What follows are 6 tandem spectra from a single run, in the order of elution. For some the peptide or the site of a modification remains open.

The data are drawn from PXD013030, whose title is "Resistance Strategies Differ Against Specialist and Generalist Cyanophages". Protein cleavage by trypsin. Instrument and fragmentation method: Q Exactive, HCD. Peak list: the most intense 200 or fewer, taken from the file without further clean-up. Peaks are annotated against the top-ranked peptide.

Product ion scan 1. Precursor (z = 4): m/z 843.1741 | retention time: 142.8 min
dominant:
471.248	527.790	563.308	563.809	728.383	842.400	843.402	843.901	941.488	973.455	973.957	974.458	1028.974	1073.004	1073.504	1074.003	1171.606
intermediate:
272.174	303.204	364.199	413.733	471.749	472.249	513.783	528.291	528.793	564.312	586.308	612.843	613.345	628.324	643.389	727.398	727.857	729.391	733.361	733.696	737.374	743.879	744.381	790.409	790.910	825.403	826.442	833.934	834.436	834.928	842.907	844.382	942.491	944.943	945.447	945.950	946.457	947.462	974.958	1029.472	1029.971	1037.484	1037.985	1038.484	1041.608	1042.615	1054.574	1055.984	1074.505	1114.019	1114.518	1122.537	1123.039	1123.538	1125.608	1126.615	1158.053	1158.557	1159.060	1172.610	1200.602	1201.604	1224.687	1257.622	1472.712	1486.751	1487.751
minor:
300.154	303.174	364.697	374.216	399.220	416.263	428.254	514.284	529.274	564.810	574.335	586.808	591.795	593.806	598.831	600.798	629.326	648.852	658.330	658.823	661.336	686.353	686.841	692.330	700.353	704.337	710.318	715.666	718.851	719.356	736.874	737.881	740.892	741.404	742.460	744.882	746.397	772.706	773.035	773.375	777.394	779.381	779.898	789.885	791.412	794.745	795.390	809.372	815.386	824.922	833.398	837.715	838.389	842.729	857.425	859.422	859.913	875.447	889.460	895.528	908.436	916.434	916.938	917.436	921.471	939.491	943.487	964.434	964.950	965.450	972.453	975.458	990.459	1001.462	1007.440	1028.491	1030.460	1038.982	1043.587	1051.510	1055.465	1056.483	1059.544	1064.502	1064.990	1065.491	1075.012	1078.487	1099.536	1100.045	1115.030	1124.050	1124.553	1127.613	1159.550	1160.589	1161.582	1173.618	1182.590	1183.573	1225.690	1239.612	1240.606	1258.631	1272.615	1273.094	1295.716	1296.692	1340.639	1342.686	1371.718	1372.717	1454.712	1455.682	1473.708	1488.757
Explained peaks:
  303.204 y3+ +GVK
  574.335 y5+ +RN(deam)
  1171.606 y11+
  586.308 y11++
  1371.718 y13+ +TV
  1486.751 y14+ +D
  743.879 y14++
  916.434 y17++ +NC(cam)A
  944.943 y18++ +G
  973.455 y19++ +G
  1037.484 y20++ +Q
  1073.004 y21++ +A
  715.666 y21+++
  1122.537 y22++ +V
  1158.053 y23++ +A
  628.324 b6+
  727.398 b7+ +V
  364.199 b7++
  413.733 b8++ +V
  941.488 b9+ +D
  471.248 b9++
  1054.574 b10+ +L
  527.790 b10++
  1125.608 b11+ +A
  563.308 b11++
  1224.687 b12+ +V
  612.843 b12++
  1295.716 b13+ +A
  1099.536 b22++
  964.950 y19-NH3++
  1028.974 y20-NH3++
  1114.019 y22-NH3++
  300.154 internal-DLA
  472.249 internal-TVDR
  364.697 b7++ isotope
  471.749 b9++ isotope
  528.291 b10++ isotope
  528.793 b10++ 2nd isotope
  563.809 b11++ isotope
  564.312 b11++ 2nd isotope
  564.810 b11++ 3rd isotope
  586.808 y11++ isotope
  613.345 b12++ isotope
  629.326 b6+ isotope
  744.381 y14++ isotope
  744.882 y14++ 2nd isotope
  916.938 y17++ isotope
  917.436 y17++ 2nd isotope
  942.491 b9+ isotope
  943.487 b9+ 2nd isotope
  945.447 y18++ isotope
  945.950 y18++ 2nd isotope
  946.457 y18++ 3rd isotope
  965.450 y19-NH3++ isotope
  973.957 y19++ isotope
  974.458 y19++ 2nd isotope
  974.958 y19++ 3rd isotope
  1029.472 y20-NH3++ isotope
  1029.971 y20-NH3++ 2nd isotope
  1037.985 y20++ isotope
  1038.484 y20++ 2nd isotope
  1038.982 y20++ 3rd isotope
  1073.504 y21++ isotope
  1074.003 y21++ 2nd isotope
  1074.505 y21++ 3rd isotope
  1100.045 b22++ isotope
  1114.518 y22-NH3++ isotope
  1123.039 y22++ isotope
  1123.538 y22++ 2nd isotope
  1124.050 y22++ 3rd isotope
  1126.615 b11+ isotope
  1127.613 b11+ 2nd isotope
  1158.557 y23++ isotope
  1159.060 y23++ 2nd isotope
  1172.610 y11+ isotope
  1173.618 y11+ 2nd isotope
  1225.690 b12+ isotope
  1372.717 y13+ isotope
  1487.751 y14+ isotope
  1488.757 y14+ 2nd isotope
Interpretation: M(ox)RPGAVVVDLAVAQGGNC(cam)ADTVPGQTVDRN(deam)GVK selected as M+1 90%
Bond coverage: 16 of 32; Order not fixed by the main ion series: M1-V6, N17-A19, T21-V22, P23-D28, R29-N30, G31-K33

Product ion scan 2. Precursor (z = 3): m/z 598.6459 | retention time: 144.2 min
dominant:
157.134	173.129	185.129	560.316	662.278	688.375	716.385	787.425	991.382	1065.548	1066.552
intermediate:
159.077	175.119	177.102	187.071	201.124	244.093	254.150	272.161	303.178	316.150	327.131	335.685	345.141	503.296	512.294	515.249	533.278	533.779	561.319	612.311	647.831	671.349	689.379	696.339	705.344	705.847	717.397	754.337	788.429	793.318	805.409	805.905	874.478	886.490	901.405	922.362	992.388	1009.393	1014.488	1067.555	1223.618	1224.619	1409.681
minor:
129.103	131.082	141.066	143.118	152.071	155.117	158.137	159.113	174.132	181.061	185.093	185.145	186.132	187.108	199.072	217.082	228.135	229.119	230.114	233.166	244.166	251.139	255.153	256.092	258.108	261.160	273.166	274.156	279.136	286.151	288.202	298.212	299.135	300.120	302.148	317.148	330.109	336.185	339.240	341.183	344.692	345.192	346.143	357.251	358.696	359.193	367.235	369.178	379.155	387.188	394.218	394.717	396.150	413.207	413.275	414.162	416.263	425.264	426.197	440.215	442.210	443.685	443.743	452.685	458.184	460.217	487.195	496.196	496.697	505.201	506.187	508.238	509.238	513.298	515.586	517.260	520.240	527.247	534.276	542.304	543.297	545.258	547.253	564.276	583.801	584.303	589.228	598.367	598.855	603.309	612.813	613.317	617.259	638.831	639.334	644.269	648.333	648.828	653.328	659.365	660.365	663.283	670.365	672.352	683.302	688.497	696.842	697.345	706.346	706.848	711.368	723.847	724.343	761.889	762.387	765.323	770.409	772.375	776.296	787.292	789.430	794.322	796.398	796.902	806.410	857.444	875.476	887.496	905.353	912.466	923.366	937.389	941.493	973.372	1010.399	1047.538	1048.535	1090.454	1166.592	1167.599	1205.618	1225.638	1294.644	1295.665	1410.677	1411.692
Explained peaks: none made
Interpretation: no confident match

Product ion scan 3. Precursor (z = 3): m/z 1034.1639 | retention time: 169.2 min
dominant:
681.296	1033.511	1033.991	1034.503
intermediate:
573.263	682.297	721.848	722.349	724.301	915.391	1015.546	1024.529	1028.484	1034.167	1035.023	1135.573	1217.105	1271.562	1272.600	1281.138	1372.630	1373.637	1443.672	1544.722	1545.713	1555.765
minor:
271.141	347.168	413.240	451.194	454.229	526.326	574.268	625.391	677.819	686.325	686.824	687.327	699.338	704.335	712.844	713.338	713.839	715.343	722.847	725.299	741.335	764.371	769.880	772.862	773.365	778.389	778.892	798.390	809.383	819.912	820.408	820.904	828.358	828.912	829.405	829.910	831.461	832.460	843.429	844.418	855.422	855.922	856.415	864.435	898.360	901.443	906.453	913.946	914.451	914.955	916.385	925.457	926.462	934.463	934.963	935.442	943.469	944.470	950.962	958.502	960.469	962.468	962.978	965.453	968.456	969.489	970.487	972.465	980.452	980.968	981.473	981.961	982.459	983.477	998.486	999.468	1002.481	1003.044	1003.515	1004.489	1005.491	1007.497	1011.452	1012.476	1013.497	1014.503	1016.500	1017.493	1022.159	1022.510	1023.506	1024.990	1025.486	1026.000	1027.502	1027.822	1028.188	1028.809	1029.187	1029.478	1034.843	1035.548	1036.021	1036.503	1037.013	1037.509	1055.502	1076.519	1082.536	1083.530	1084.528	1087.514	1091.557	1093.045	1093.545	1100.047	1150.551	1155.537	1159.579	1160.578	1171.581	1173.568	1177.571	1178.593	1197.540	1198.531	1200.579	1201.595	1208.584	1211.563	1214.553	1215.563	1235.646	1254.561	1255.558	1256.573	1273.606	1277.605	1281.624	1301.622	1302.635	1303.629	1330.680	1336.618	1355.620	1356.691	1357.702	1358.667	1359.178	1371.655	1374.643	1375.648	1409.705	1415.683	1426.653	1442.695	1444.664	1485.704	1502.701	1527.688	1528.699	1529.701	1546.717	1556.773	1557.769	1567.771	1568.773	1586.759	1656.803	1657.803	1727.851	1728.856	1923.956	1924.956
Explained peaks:
  347.168 y3+ +GDR
  573.263 y5+ +PE
  773.365 y14++
  950.962 y18++
  1007.497 y19++ +L
  1358.667 y26++
  1415.683 y28++ +GG
  271.141 b4+
  715.343 b10+
  843.429 b11+ +K
  1087.514 b13+ +DE
  1200.579 b14+ +L
  1371.655 b16+ +GN
  686.325 b16++
  1442.695 b17+ +A
  721.848 b17++
  1555.765 b18+ +I
  778.389 b18++
  1656.803 b19+ +T
  828.912 b19++
  1727.851 b20+ +A
  864.435 b20++
  943.469 b22++ +TG
  980.452 y9-NH3+
  1197.540 y10-H2O+
  1254.561 y11-H2O+
  1355.620 y12-H2O+
  1426.653 y13-H2O+
  1527.688 y14-H2O+
  998.486 y19-H2O++
  677.819 b16-NH3++
  712.844 b17-H2O++
  713.338 b17-NH3++
  769.880 b18-NH3++
  819.912 b19-H2O++
  820.408 b19-NH3++
  855.422 b20-H2O++
  906.453 b21-NH3++
  934.463 b22-H2O++
  1100.047 b24-H2O++
  1028.484 prec-NH3+++
  1034.167 prec+++
  451.194 internal-SHPE
  574.268 y5+ isotope
  686.824 b16++ isotope
  687.327 b16++ 2nd isotope
  713.839 b17-NH3++ isotope
  722.349 b17++ isotope
  722.847 b17++ 2nd isotope
  778.892 b18++ isotope
  820.904 b19-NH3++ isotope
  855.922 b20-H2O++ isotope
  934.963 b22-H2O++ isotope
  1028.809 prec-NH3+++ isotope
  1255.558 y11-H2O+ isotope
  1359.178 y26++ isotope
  1528.699 y14-H2O+ isotope
  1529.701 y14-H2O+ 2nd isotope
  1556.773 b18+ isotope
  1557.769 b18+ 2nd isotope
  1657.803 b19+ isotope
  1728.856 b20+ isotope
Interpretation: AAGAGGGTTAKDELGNAITATGW(diox)LSSHPEGDR 30%

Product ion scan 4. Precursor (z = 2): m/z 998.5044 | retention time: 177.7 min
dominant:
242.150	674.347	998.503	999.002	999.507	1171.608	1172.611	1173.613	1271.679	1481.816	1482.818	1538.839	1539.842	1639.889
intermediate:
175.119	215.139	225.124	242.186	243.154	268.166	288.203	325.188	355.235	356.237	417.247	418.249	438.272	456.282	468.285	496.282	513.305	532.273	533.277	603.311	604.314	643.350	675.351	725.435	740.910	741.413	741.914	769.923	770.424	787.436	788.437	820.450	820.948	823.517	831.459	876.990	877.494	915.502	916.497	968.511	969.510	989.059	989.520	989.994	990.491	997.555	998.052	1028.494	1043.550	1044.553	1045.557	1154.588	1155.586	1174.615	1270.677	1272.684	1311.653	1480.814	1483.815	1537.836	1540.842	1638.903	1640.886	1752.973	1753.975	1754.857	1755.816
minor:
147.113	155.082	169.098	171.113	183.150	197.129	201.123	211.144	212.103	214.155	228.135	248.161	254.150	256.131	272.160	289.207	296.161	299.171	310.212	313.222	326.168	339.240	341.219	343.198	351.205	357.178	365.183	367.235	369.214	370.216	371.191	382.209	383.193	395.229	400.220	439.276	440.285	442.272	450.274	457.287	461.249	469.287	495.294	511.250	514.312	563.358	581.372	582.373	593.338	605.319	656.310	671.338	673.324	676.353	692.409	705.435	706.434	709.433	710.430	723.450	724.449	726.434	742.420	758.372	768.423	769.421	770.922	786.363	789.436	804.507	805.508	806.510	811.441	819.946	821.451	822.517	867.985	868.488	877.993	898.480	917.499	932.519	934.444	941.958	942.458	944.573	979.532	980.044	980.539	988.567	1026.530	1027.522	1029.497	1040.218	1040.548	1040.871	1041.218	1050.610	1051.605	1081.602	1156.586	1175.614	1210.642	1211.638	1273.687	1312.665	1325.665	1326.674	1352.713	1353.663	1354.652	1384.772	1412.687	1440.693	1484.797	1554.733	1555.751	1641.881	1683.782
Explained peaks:
  147.113 y1+ +K
  248.161 y2+ +T
  395.229 y3+ +F
  496.282 y4+ +T
  643.350 y5+ +F
  758.372 y6+ +D
  968.511 y8+ +PL
  1081.602 y9+ +L
  1210.642 y10+ +E
  1325.665 y11+ +D
  1440.693 y12+ +N(deam)
  1554.733 y13+ +N
  1683.782 y14+ +E
  941.958 y16++ +KA
  242.186 b2+ +LK
  313.222 b3+ +A
  442.272 b4+ +E
  671.338 b6+ +NN(deam)
  786.363 b7+ +D
  1028.494 b9+ +EL
  1353.663 b12+ +PLD
  989.994 prec-NH3++
  998.503 prec++
  942.458 y16++ isotope
  969.510 y8+ isotope
  990.491 prec-NH3++ isotope
  999.002 prec++ isotope
  999.507 prec++ 2nd isotope
  1029.497 b9+ isotope
  1211.638 y10+ isotope
  1326.674 y11+ isotope
Interpretation: LKAENN(deam)DELPLDFTFTK 85%; or LKAEN(deam)NDELPLDFTFTK 5%
These differ only in where the modification sits.
Precursor mass error: +5.3 ppm; Bond coverage: 15 of 16; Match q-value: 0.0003; Order not fixed by the main ion series: P10-L11

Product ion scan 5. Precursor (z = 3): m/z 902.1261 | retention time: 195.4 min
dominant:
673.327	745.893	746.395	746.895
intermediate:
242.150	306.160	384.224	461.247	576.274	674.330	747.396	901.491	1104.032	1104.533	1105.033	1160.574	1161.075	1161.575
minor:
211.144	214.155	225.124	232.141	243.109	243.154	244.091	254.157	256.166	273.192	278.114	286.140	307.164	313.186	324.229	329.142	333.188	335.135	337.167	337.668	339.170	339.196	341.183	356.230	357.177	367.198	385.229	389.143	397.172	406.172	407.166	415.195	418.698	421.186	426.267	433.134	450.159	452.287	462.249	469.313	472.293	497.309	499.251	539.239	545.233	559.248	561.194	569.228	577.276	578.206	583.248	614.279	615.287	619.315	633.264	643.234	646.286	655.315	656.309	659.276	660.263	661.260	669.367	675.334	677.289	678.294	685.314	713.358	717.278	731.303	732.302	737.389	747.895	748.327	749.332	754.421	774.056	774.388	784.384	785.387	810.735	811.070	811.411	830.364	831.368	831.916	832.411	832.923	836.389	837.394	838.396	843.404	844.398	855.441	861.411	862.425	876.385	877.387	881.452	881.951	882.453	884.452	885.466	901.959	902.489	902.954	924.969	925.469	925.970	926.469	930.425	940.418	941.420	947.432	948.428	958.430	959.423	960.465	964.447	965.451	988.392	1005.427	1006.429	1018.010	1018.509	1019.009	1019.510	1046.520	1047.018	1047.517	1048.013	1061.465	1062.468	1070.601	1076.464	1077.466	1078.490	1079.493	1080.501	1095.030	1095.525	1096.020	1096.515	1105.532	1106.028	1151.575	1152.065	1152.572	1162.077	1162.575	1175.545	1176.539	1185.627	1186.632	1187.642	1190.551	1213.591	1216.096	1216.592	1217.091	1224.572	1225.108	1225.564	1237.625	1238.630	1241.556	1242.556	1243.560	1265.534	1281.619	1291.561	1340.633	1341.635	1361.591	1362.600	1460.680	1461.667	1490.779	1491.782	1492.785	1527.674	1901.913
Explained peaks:
  306.160 y2+ +MR
  421.186 y3+ +D
  633.264 y5+ +PD
  843.404 y7+ +PL
  1237.625 y11+
  619.315 y11++
  1490.779 y13+ +PR
  745.893 y13++
  831.916 y15++ +GD
  881.452 y16++ +V
  924.969 y17++ +S
  1018.010 y18++ +W
  1046.520 y19++ +G
  1104.032 y20++ +N(deam)
  1160.574 y21++ +L
  256.166 b3+ +AAL
  384.224 b4+ +Q
  497.309 b5+ +L
  855.441 b8+ +N(deam)GW
  1213.591 b12+
  1095.030 y20-H2O++
  1095.525 y20-NH3++
  1151.575 y21-H2O++
  1216.096 y22-NH3++
  367.198 b4-NH3+
  356.230 a4+
  469.313 a5+
  211.144 internal-PL
  214.155 internal-LQ-CO
  242.150 internal-LQ
  286.140 internal-LN(deam)G
  313.186 internal-ALQ
  357.177 internal-QLN(deam)
  243.154 internal-LQ isotope
  307.164 y2+ isotope
  385.229 b4+ isotope
  746.395 y13++ isotope
  746.895 y13++ 2nd isotope
  747.396 y13++ 3rd isotope
  832.411 y15++ isotope
  881.951 y16++ isotope
  882.453 y16++ 2nd isotope
  925.469 y17++ isotope
  925.970 y17++ 2nd isotope
  926.469 y17++ 3rd isotope
  1018.509 y18++ isotope
  1019.009 y18++ 2nd isotope
  1019.510 y18++ 3rd isotope
  1047.018 y19++ isotope
  1047.517 y19++ 2nd isotope
  1048.013 y19++ 3rd isotope
  1096.020 y20-NH3++ isotope
  1096.515 y20-NH3++ 2nd isotope
  1104.533 y20++ isotope
  1105.033 y20++ 2nd isotope
  1105.532 y20++ 3rd isotope
  1161.075 y21++ isotope
  1161.575 y21++ 2nd isotope
  1162.077 y21++ 3rd isotope
  1216.592 y22-NH3++ isotope
  1217.091 y22-NH3++ 2nd isotope
  1238.630 y11+ isotope
  1491.782 y13+ isotope
  1492.785 y13+ 2nd isotope
Interpretation: AALQLN(deam)GWSVGDPRPPLSPLPDDMR selected as M+1 90%
Bond coverage: 14 of 24; Order not fixed by the main ion series: A1-L3, G11-D12, P13-R14, P15-S18, P19-L20, P21-D22, M24-R25

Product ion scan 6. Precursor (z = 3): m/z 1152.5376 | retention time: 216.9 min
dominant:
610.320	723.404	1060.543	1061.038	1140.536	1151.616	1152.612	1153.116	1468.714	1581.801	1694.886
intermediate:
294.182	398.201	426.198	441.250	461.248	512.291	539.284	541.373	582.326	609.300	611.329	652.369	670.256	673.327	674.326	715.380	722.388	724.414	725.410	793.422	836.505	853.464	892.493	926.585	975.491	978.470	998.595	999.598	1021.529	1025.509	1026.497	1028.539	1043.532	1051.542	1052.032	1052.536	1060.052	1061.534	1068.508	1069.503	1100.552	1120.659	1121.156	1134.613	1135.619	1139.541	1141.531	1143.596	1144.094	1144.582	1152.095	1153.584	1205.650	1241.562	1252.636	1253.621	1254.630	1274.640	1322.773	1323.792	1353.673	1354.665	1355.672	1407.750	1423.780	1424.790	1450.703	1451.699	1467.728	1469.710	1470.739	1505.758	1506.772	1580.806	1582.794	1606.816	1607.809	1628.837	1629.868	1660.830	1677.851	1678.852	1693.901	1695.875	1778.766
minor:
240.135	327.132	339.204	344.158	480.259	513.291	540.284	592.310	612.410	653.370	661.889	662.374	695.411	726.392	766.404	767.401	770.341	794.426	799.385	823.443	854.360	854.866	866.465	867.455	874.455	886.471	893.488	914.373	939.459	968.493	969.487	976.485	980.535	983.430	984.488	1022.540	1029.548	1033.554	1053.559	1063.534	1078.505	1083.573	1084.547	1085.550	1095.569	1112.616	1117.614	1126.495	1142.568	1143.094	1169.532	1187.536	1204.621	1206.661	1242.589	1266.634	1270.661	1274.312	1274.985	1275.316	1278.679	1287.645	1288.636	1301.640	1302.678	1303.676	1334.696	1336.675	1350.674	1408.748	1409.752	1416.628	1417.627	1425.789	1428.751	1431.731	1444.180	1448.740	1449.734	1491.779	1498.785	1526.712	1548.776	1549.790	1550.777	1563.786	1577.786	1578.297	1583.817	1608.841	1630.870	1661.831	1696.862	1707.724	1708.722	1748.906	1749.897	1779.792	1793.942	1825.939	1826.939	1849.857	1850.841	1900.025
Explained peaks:
  480.259 y4+
  609.300 y5+ +E
  722.388 y6+ +I
  793.422 y7+ +A
  892.493 y8+ +V
  1021.529 y9+ +E
  1134.613 y10+ +L
  1205.650 y11+ +A
  1334.696 y12+ +E
  1448.740 y13+ +N
  1505.758 y14+ +G
  1606.816 y15+ +T
  1677.851 y16+ +A
  1748.906 y17+ +A
  670.256 b5+
  914.373 b7+ +PF
  1187.536 b10+ +SSV
  1707.724 b14+
  854.360 b14++
  1778.766 b15+ +A
  1431.731 y13-NH3+
  1660.830 y16-NH3+
  794.426 y7+ isotope
  854.866 b14++ isotope
  1022.540 y9+ isotope
  1135.619 y10+ isotope
  1206.661 y11+ isotope
  1449.734 y13+ isotope
  1506.772 y14+ isotope
  1607.809 y15+ isotope
  1661.831 y16-NH3+ isotope
  1678.852 y16+ isotope
  1708.722 b14+ isotope
  1749.897 y17+ isotope
Interpretation: (cam)-VHSEC(cam)PFSSVNDQYAATGNEALEVAIEAAYR 45%; or VH(cam)SEC(cam)PFSSVNDQYAATGNEALEVAIEAAYR 20%
These differ only in where the modification sits.